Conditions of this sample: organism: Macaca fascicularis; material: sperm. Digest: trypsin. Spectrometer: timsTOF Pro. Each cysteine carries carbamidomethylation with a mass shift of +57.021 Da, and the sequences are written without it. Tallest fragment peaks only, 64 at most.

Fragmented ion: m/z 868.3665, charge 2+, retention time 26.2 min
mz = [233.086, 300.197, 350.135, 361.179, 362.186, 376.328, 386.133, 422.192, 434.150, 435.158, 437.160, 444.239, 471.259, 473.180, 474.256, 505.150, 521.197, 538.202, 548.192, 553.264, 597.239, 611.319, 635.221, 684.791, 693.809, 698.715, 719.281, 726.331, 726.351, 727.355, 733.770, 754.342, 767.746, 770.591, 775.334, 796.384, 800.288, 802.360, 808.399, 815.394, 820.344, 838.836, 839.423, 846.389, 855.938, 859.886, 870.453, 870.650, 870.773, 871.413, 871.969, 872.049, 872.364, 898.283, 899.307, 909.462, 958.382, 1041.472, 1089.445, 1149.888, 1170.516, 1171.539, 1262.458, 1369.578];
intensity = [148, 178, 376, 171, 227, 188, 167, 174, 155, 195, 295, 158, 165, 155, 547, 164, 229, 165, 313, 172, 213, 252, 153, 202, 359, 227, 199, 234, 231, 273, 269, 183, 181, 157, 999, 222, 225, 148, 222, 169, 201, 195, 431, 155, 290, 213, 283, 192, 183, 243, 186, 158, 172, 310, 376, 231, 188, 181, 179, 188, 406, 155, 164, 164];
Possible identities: {"ADYSESDQ[Deamidated]IDHLADR": "98%"}
Mods: deamidation on Q8; Elemental formula: C71H106N20O31; Calculated monoisotopic mass: 1734.7333 Da; Explained intensity: 35%; Backbone bonds with an ion: 9 of 14; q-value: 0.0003; Neutral mass: 1734.718 Da; Order taken from the database: A1-D2, S6-Q8, A13-R15
Fragment matches: 361.18 y3 +ADR, 474.26 y4 +L, 611.32 y5 +H, 726.35 y6 +D, 839.42 y7 +I, 1170.52 y10 +SDQ[Deamidated], 693.81 y12^2 +SE, 775.33 y13^2 +Y, 350.14 b3 +ADY, 437.16 b4 +S, 1262.46 b11, 1369.58 y12-NH3, 684.79 y12-H2O^2, 548.19 b5-H2O, 635.22 b6-H2O, 473.18 internal-DQ[Deamidated]ID